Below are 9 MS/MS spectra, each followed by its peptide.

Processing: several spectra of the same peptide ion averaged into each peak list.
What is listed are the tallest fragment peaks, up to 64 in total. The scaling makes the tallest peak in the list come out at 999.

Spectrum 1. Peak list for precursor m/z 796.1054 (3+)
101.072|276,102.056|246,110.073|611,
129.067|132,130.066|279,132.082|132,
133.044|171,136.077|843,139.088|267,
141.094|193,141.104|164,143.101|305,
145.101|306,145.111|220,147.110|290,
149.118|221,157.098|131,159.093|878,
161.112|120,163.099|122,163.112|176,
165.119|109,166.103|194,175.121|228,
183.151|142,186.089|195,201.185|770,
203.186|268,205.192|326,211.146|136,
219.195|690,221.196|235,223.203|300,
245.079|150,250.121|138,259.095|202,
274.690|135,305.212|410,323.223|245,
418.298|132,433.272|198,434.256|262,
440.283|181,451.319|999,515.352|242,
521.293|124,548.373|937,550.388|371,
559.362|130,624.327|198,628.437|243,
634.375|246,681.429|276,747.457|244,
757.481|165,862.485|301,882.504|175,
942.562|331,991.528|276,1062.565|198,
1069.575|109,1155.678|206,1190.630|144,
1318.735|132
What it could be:
* (+304.21)-PLLEGQVNYWGNYPK(+304.21) (prob. 99%)
PTMs: an iTRAQ 8-plex tag on the N-terminus and an iTRAQ 8-plex tag on K15
Marked peaks:
y_1: 451.319
y_2: 548.373
immonium W: 159.093
immonium Y: 136.077
tag ion: 305.212
b_6: 942.562
immonium Q: 101.072
immonium E: 102.056
b_3: 628.437
b_2: 515.352
b_8: 1155.678
y_5: 882.504
b_4: 757.481
y_2^2+: 274.690
b_9: 1318.735

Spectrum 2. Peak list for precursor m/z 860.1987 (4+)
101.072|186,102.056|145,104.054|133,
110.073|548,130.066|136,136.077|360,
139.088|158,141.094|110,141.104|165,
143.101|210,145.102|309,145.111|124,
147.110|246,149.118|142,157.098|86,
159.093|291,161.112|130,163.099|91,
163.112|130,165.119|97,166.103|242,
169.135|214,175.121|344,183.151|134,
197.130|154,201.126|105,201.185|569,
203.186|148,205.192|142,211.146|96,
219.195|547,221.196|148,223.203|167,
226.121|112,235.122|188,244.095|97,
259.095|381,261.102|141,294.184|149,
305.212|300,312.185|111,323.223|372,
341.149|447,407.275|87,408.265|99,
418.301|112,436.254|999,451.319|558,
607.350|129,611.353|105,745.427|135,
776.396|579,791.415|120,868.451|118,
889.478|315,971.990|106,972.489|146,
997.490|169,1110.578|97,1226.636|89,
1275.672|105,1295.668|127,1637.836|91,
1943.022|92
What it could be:
* (+304.21)-MPQDLPPVLAEPHAGWVNALEQEWLHR (prob. 99%)
PTMs: an iTRAQ 8-plex tag on the N-terminus
Marked peaks:
b_1: 436.254
b_4: 776.396
immonium H: 110.073
internal PQD: 341.149
y_1: 175.121
b_5: 889.478
tag ion: 305.212
immonium W: 159.093
immonium Q: 101.072
y_7: 997.490
internal PPV: 294.184
y_16^2+ isotope: 972.489
immonium E: 102.056
immonium M: 104.054
internal PPVLAE: 607.350
y_10: 1295.668
y_6: 868.451
y_2: 312.185
y_16^2+: 971.990
y_4: 611.353
a_1: 408.265
y_8: 1110.578
y_16: 1943.022
y_13: 1637.836
y_21^2+: 1226.636
internal LPPV: 407.275

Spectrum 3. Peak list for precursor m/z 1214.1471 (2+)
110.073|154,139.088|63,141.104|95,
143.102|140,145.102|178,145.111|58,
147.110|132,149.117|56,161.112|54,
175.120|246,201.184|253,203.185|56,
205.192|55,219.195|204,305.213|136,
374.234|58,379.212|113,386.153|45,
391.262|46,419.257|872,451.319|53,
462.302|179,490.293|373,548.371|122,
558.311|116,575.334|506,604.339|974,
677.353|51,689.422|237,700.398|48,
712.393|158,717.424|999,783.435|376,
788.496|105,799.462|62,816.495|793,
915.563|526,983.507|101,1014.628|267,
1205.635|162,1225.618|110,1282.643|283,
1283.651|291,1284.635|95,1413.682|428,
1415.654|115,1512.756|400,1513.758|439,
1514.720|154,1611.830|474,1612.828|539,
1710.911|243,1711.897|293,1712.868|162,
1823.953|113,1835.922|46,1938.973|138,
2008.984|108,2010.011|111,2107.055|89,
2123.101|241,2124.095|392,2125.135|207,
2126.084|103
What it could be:
* (+304.21)-NANLVVVMGGNAAEAHPVGFR (prob. 99%)
PTMs: an iTRAQ 8-plex tag on the N-terminus
Marked peaks:
b_4: 717.424
b_3: 604.339
b_1: 419.257
b_5: 816.495
y_16 isotope: 1612.828
b_6: 915.563
y_5: 575.334
y_16: 1611.830
y_15 isotope: 1513.758
y_14: 1413.682
y_15: 1512.756
y_7: 783.435
b_2: 490.293
y_17 isotope: 1711.897
y_13 isotope: 1283.651
y_13: 1282.643
b_7: 1014.628
y_1: 175.120
y_17: 1710.911
a_4: 689.422
a_2: 462.302
parent-NH3^2+: 1205.635
y_6: 712.393
immonium H: 110.073
tag ion: 305.213
y_5-NH3: 558.311
y_18: 1823.953
y_3: 379.212
y_12: 1225.618
a_5: 788.496
y_9: 983.507
y_13 2nd isotope: 1284.635
b_5-NH3: 799.462
b_4-NH3: 700.398
b_16-NH3: 1835.922
a_1: 391.262

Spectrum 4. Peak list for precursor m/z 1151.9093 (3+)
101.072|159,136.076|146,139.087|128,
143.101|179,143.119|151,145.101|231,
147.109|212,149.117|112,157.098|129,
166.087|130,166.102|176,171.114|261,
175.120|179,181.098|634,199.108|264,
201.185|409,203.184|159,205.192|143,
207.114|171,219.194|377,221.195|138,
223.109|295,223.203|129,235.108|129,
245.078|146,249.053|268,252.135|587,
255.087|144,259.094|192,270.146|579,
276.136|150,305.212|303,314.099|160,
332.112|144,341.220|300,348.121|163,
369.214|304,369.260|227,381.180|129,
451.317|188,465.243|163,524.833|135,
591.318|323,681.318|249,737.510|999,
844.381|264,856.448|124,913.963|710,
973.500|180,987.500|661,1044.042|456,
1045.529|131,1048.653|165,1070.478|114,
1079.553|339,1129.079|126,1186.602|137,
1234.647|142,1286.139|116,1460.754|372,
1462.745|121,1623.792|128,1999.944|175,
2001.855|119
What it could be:
* (+304.21)-K(+304.21)PVN(+0.98)SWTC(+57.02)EDFLAVDESFQPTAVGF (prob. 99%)
PTMs: an iTRAQ 8-plex tag on the N-terminus, an iTRAQ 8-plex tag on K1, deamidation on N4 and carbamidomethylation on C8
Marked peaks:
b_1: 737.510
b_10^2+: 913.963
b_11^2+: 987.500
internal PTA-H2O: 252.135
internal PTA: 270.146
b_12^2+: 1044.042
b_13^2+: 1079.553
y_6: 591.318
internal PTAV: 369.214
tag ion: 305.212
y_2: 223.109
b_1^2+: 369.260
b_4: 1048.653
internal DES-H2O: 314.099
immonium Q: 101.072
internal DES: 332.112
b_15^2+: 1186.602
b_4^2+: 524.833
y_1: 166.087
b_14^2+: 1129.079
b_9^2+: 856.448
y_14-H2O: 1462.745
b_17-NH3^2+: 1286.139

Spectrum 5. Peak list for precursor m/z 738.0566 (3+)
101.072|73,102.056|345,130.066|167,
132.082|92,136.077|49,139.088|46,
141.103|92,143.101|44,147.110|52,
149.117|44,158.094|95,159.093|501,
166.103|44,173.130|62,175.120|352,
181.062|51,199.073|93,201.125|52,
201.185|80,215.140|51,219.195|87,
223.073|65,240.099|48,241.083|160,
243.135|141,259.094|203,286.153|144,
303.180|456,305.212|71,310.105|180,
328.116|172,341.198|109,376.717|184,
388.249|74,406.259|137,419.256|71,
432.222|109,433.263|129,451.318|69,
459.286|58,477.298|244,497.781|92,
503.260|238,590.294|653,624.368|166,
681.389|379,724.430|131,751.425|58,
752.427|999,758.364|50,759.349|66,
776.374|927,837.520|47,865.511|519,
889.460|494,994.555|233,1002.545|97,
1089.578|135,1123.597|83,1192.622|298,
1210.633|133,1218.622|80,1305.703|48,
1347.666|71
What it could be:
* (+304.21)-TAFGAIEESLLWSAEQR (prob. 99%)
PTMs: an iTRAQ 8-plex tag on the N-terminus
Marked peaks:
b_5: 752.427
y_6: 776.374
y_5: 590.294
b_6: 865.511
immonium W: 159.093
y_7: 889.460
y_2: 303.180
b_4: 681.389
y_1: 175.120
immonium E: 102.056
b_9-H2O: 1192.622
b_2: 477.298
y_4: 503.260
b_7: 994.555
internal EE: 259.094
b_3: 624.368
internal EE-H2O: 241.083
y_2-NH3: 286.153
internal IE: 243.135
b_1: 406.259
y_9: 1089.578
b_9: 1210.633
a_5: 724.430
y_3: 432.222
y_8: 1002.545
y_1-NH3: 158.094
b_8: 1123.597
y_10: 1218.622
immonium Q: 101.072
y_11: 1347.666
tag ion: 305.212
y_6-NH3: 759.349
internal SL-CO: 173.130
b_2-H2O: 459.286
internal SL: 201.125
internal IE-CO: 215.140
y_6-H2O: 758.364
b_10-H2O: 1305.703
a_6: 837.520

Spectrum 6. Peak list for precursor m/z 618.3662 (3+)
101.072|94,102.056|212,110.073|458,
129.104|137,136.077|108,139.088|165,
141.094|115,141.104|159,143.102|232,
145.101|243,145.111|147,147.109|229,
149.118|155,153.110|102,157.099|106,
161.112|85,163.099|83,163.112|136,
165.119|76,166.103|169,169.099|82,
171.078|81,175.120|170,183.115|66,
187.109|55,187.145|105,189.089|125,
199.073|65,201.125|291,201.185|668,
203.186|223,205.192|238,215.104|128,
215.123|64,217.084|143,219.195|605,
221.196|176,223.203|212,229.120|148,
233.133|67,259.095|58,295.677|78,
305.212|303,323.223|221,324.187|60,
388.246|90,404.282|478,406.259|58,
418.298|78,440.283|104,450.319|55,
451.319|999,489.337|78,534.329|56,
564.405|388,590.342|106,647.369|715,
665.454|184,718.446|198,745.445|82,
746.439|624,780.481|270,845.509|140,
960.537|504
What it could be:
* (+304.21)-VEGGVVDLN(+0.98)TLK(+304.21) (prob. 99%)
PTMs: an iTRAQ 8-plex tag on the N-terminus, deamidation on N9 and an iTRAQ 8-plex tag on K12
Marked peaks:
y_1: 451.319
b_4: 647.369
b_5: 746.439
b_7: 960.537
b_1: 404.282
y_2: 564.405
tag ion: 305.212
y_4: 780.481
immonium E: 102.056
a_5: 718.446
y_3: 665.454
b_6: 845.509
b_3: 590.342

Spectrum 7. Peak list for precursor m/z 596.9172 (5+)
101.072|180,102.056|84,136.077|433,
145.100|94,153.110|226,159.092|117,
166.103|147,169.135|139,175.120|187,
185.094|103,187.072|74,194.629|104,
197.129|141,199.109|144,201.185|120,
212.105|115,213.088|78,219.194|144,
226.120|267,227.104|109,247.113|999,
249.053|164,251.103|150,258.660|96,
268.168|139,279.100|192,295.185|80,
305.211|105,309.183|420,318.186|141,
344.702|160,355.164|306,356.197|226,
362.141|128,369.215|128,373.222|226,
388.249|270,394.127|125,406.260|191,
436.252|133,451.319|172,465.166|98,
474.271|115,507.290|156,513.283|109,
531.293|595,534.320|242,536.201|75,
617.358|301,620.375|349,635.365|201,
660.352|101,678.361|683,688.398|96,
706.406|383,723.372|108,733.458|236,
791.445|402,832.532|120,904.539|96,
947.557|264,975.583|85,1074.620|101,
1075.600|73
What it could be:
* (+304.21)-TQTAPVATPQELADYDAIIFGTPTR (prob. 99%)
PTMs: an iTRAQ 8-plex tag on the N-terminus
Marked peaks:
y_6: 678.361
y_5: 531.293
immonium Y: 136.077
y_7: 791.445
b_4: 706.406
internal PQE: 355.164
b_3-H2O: 617.358
b_2: 534.320
y_3-NH3: 356.197
y_3: 373.222
b_3: 635.365
b_1: 406.260
y_1: 175.120
immonium Q: 101.072
internal IFG: 318.186
internal APV: 268.168
internal TAPV: 369.215
internal DYD: 394.127
y_4: 474.271
y_5-H2O: 513.283
tag ion: 305.211
b_8: 1074.620
y_6-H2O: 660.352
internal ADYD: 465.166
b_4-H2O: 688.398
y_8: 904.539
y_9: 975.583
immonium E: 102.056

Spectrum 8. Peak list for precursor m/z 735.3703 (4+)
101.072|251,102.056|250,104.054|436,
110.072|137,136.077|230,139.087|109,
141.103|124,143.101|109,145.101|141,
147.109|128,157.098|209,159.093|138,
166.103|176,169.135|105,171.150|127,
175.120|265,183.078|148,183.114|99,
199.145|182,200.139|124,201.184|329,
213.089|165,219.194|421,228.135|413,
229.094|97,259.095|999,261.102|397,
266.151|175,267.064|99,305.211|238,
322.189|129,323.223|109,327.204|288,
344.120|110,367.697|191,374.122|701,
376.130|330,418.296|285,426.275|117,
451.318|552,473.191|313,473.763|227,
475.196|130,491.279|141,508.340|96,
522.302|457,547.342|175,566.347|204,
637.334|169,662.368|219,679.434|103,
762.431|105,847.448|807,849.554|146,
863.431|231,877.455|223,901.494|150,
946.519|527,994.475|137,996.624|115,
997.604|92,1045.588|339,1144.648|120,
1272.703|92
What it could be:
* (+304.21)-LEDGQVVVQVVMNNDMEPDSIFR (prob. 99%)
PTMs: an iTRAQ 8-plex tag on the N-terminus
Marked peaks:
b_5: 847.448
b_6: 946.519
y_4: 522.302
immonium M: 104.054
b_7: 1045.588
internal QVV: 327.204
b_1: 418.296
y_1: 175.120
immonium Q: 101.072
immonium E: 102.056
tag ion: 305.211
y_7: 863.431
b_3: 662.368
y_6^2+: 367.697
b_2: 547.342
y_5: 637.334
y_8: 994.475
y_2: 322.189
b_8: 1144.648
internal QVVV: 426.275
internal NND: 344.120
b_9: 1272.703

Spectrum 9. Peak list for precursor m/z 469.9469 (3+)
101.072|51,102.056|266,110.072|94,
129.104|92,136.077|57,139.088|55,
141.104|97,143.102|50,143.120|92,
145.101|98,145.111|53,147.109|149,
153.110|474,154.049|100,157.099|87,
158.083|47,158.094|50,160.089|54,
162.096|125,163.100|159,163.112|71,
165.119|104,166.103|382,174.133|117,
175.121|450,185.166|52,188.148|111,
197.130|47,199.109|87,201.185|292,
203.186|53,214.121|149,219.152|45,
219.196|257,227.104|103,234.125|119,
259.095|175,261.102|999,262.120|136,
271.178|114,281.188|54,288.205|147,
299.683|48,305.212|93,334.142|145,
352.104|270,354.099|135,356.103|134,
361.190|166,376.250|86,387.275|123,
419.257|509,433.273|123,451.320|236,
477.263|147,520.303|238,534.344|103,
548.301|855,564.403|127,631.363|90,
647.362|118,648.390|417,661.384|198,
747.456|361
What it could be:
* (+304.21)-NEIVNFVLR (prob. 99%)
PTMs: an iTRAQ 8-plex tag on the N-terminus
Marked peaks:
b_2: 548.301
b_1: 419.257
y_1: 175.121
y_5: 648.390
y_6: 747.456
immonium E: 102.056
a_2: 520.303
b_3: 661.384
internal VNF: 361.190
y_2: 288.205
y_3: 387.275
y_2-NH3: 271.178
y_4: 534.344
tag ion: 305.212
y_5-NH3: 631.363
y_1-NH3: 158.094

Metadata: The analysed material came from Escherichia coli. For these spectra the fragmentation method was HCD.